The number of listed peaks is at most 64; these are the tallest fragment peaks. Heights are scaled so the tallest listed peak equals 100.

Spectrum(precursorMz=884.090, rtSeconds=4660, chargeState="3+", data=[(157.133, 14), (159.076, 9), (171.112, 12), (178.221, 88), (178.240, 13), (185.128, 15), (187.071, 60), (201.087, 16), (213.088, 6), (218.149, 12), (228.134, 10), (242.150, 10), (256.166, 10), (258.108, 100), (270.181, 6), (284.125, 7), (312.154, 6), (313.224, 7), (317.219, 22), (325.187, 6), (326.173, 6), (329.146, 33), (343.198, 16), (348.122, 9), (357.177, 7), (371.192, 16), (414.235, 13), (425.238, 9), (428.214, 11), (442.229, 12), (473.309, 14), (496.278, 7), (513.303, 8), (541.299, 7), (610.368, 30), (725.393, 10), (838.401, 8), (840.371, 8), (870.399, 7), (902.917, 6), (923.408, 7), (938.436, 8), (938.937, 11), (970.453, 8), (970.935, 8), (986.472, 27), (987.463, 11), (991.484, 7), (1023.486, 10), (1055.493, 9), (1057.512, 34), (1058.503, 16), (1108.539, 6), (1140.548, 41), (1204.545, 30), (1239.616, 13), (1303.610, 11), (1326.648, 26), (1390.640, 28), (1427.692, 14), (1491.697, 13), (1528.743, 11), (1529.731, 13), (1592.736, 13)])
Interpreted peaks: y2+ at 218.149, y3+ at 317.219, y5+ at 473.309, y6+ at 610.368, y7+ at 725.393, y9+ at 986.472, y10+ at 1057.512, y11+ at 1204.545, y12+ at 1303.610, y13+ at 1390.640, y14+ at 1491.697, y15+ at 1592.736, y16++ at 870.399, y20++ at 1055.493, y22++ at 1140.548, b2+ at 187.071, b3+ at 258.108, b4+ at 371.192, b5+ at 442.229, b6+ at 541.299, y12-CH4SO+ at 1239.616, y13-CH4SO+ at 1326.648, y14-CH4SO+ at 1427.692, y15-CH4SO+ at 1528.743, y20-CH4SO++ at 1023.486, y22-CH4SO++ at 1108.539, a2+ at 159.076, a4+ at 343.198, a5+ at 414.235, a6+ at 513.303, int. AI-CO at 157.133, int. AV at 171.112, int. AI at 185.128, int. EA at 201.087, int. AVG at 228.134, int. GIA at 242.150, int. AIA at 256.166, int. VGI at 270.181, int. AEM(+15.99) at 348.122
Best candidate: GEAIAVGIAEM(+15.99)TTSVM(+15.99)ATC(+57.02)DHGVVAK
P(correct): 0.99
Molecular formula: C109H184N30O40S3
Theoretical neutral mass: 2649.2448 Da
Share of listed intensity explained: 70%
Bonds covered: 18 of 25
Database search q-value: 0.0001
Measured neutral mass: 2649.248 Da

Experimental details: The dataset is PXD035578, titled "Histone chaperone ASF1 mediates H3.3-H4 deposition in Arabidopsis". Origin (species): Arabidopsis thaliana. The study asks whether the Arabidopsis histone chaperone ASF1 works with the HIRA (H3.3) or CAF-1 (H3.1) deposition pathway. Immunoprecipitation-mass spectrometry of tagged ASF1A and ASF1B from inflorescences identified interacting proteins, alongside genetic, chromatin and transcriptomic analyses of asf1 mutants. The protein sample was treated with trypsin for digestion. Fragmentation: HCD.